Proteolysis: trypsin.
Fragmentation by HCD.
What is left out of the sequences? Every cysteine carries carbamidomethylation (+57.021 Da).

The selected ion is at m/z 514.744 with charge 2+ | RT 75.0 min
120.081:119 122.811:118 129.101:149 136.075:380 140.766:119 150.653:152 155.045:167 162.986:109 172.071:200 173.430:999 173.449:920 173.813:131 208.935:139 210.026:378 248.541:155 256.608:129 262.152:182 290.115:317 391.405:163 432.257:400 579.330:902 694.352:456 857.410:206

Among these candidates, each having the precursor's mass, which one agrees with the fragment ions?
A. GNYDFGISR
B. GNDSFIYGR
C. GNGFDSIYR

Option A, GNYDFGISR.

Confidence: 99%
Explained peaks: {"y5": 579.330, "y6": 694.352, "y4": 432.257, "immonium Y": 136.075, "y7": 857.410, "b2": 172.071, "y2": 262.152, "b2-NH3": 155.045, "immonium F": 120.081}